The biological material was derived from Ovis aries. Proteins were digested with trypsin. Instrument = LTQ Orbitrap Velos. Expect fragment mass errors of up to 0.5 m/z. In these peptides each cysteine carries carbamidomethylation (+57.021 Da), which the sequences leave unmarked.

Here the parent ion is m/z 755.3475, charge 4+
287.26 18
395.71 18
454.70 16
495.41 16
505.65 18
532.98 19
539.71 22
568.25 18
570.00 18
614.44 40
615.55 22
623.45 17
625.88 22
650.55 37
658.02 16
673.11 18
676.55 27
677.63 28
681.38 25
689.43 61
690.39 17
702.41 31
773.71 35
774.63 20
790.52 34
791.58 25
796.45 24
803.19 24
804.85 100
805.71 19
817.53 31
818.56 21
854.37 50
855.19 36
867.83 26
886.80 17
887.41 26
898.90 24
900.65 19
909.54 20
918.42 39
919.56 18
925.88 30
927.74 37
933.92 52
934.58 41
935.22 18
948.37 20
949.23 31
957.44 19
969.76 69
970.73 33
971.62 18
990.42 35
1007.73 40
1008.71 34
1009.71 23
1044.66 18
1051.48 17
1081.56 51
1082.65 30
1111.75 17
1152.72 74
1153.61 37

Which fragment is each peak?
y5 676.55; y6 +N 790.52; y7 +H 927.74; y9 +AL 1111.75; y11²⁺ +HE 689.43; y13²⁺ +VM 804.85; y14²⁺ +V 854.37; y14³⁺ 570.00; y15²⁺ +C 933.92; y16²⁺ +A 969.76; y17²⁺ +Y 1051.48; y23³⁺ 949.23; b6 702.41; b7 +D 817.53; b8 +T 918.42; b9 +Y 1081.56; b10 +A 1152.72; b17²⁺ 990.42; b8 13C 919.56; b9 13C 1082.65; b10 13C 1153.61

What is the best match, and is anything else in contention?
SSWQRGDTYACVVMHEALHNHYTQK
Reliability: 0.99

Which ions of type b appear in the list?
b6, b7, b8, b9, b10 and b17.

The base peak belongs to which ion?
m/z: 804.85 | Ion: y13²⁺ | Description: the last 13 residues (VMHEALHNHYTQK), charge 2+

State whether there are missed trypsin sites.
Yes, 1: after R5.

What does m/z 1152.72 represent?
The ion at m/z 1152.72 is b10, corresponding to the first 10 residues (SSWQRGDTYA), charge 1+.